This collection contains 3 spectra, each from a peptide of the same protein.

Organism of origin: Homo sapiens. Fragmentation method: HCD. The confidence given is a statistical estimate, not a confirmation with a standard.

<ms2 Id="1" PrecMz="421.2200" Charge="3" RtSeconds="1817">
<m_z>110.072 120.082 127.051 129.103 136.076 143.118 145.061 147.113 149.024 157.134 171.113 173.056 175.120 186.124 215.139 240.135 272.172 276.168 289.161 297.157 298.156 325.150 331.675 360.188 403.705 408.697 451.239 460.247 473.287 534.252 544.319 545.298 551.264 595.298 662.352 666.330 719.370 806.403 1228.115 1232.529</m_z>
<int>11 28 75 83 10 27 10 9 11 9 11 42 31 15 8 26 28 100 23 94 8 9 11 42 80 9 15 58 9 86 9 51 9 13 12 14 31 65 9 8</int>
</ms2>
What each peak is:
175.12  y1 +R
276.17  y2 +T
534.25  y4 +EE
662.35  y5 +K
331.68  y5^2
719.37  y6 +G
360.19  y6^2
806.40  y7 +S
403.71  y7^2
460.25  y8^2 +L
545.30  y10^2 +GL
173.06  b2 +GD
451.24  y8-H2O^2
325.15  b4-H2O
145.06  a2
143.12  GL-CO internal
171.11  GL internal
186.12  GK internal
Best candidate: GDGLLSGKEETR, probability 0.99

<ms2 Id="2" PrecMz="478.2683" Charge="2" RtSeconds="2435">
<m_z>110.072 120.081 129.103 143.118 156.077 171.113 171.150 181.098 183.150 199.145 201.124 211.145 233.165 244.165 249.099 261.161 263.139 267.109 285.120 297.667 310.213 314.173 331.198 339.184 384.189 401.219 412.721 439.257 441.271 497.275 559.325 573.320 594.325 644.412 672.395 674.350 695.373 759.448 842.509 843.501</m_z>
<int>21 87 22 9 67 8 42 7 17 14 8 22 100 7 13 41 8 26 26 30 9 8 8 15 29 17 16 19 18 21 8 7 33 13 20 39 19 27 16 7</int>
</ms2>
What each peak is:
156.08  y1 +H
285.12  y2 +E
384.19  y3 +V
497.28  y4 +I
594.33  y5 +P
297.67  y5^2
695.37  y6 +T
261.16  b2 +IF
267.11  y2-H2O
339.18  y6-H2O^2
412.72  y7-H2O^2
233.17  a2
183.15  PI-CO internal
211.15  PI internal
310.21  PIV internal
439.26  PIVE internal
110.07  H immonium
120.08  F immonium
Best candidate: IFTPIVEH, probability 0.99

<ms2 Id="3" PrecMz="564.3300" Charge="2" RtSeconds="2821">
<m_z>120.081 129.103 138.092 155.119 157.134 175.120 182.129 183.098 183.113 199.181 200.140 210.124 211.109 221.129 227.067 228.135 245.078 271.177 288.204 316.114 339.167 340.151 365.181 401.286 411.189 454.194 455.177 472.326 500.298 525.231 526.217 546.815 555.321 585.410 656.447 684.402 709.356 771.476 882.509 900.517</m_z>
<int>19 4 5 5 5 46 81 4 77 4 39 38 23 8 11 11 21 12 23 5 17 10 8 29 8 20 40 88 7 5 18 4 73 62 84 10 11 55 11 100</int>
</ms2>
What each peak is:
175.12  y1 +R
288.20  y2 +I
401.29  y3 +L
472.33  y4 +A
585.41  y5 +L
656.45  y6 +A
771.48  y7 +D
900.52  y8 +E
500.30  y9^2 +V
228.14  b2 +QV
271.18  y2-NH3
882.51  y8-H2O
210.12  b2-H2O
211.11  b2-NH3
339.17  b3-H2O
340.15  b3-NH3
454.19  b4-H2O
455.18  b4-NH3
525.23  b5-H2O
526.22  b5-NH3
709.36  b7-H2O
200.14  a2
555.32  precursor-H2O^2
227.07  ED-H2O internal
245.08  ED internal
316.11  EDA internal
Best candidate: QVEDALALIR, probability 0.90

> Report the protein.
RNA-binding protein PNO1 (PNO1, Q9NRX1).

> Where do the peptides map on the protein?
GDGLLSGKEETR (65-76), IFTPIVEH (95-102), QVEDALALIR (145-154).

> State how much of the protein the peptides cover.
In residues: 30 of 252, or 12%.